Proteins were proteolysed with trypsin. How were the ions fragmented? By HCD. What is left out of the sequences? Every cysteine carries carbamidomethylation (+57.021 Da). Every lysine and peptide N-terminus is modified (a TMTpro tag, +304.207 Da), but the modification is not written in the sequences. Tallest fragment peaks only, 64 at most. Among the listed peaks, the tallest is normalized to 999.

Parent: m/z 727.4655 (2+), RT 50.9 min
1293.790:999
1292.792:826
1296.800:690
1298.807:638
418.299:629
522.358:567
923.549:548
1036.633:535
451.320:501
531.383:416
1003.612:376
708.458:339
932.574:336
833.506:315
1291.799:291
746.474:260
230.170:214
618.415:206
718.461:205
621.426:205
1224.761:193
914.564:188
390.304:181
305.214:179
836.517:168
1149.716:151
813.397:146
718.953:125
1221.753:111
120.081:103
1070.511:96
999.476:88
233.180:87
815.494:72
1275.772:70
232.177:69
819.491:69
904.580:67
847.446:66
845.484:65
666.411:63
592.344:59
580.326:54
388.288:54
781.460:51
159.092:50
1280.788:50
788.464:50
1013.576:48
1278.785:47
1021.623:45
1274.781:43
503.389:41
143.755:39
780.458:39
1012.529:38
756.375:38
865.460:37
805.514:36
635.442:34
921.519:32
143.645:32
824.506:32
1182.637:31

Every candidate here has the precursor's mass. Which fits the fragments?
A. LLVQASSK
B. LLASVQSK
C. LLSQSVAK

Selected: C, LLSQSVAK. Count of matched b and y ions: 6 for A, 7 for B and 14 for C.

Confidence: very strong, 99%
What each peak is: 305.214 [whole tag], 390.304 [a1], 418.299 [b1], 451.320 [y1], 503.389 [a2], 522.358 [y2], 531.383 [b2], 618.415 [b3], 621.426 [y3], 708.458 [y4], 718.461 [p-H2O 2+], 718.953 [p-NH3 2+], 746.474 [b4], 805.514 [a5], 815.494 [b5-H2O], 819.491 [y5-NH3], 833.506 [b5], 836.517 [y5], 904.580 [a6], 914.564 [b6-H2O], 923.549 [y6], 932.574 [b6], 1003.612 [b7], 1036.633 [y7]